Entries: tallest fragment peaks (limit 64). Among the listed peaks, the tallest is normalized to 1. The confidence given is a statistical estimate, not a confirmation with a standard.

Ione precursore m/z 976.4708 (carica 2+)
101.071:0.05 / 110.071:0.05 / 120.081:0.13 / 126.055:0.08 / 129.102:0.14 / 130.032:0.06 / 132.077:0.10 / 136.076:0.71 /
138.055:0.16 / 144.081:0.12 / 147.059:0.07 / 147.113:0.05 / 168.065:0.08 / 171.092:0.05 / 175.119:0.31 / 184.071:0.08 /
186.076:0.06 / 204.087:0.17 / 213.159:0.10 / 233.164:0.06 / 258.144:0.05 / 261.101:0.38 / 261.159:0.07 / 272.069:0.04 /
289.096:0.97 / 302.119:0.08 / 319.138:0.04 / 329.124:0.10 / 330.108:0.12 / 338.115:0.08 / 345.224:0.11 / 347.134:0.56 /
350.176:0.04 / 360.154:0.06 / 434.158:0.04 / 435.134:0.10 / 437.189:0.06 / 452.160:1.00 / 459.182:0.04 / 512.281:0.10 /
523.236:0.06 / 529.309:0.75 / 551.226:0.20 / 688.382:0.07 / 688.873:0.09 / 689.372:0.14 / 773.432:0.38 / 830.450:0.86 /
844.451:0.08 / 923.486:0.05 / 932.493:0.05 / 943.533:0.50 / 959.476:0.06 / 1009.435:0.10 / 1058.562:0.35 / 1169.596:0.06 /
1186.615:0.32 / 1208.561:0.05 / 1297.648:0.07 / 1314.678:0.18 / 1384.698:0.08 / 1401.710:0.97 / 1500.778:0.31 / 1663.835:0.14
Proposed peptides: {"NC[Propionamide]YVSQQDLGPFPSGIR": 0.75}
What each peak is: 101.071 immonium Q; 120.081 immonium F; 136.076 immonium Y; 175.119 y1; 258.144 internal SGI; 261.101 a2; 272.069 b2-NH3; 289.096 b2; 338.115 internal C[Propionamide]Y; 345.224 y3; 435.134 b3-NH3; 452.160 b3; 459.182 internal SQQD; 512.281 y5-NH3; 523.236 a4; 529.309 y5; 551.226 b4; 773.432 y7; 830.450 y8; 943.533 y9; 1058.562 y10; 1169.596 y11-NH3; 1186.615 y11; 1297.648 y12-NH3; 1314.678 y12; 1401.710 y13; 1500.778 y14; 1663.835 y15

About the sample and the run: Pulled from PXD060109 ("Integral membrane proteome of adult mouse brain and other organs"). The analysed material came from Mus musculus. Conditions of this sample: genotype: wild type; material: intestine; extract: integral membrane fraction (carbonate-extracted); time: adult. Protein digestion was performed with trypsin.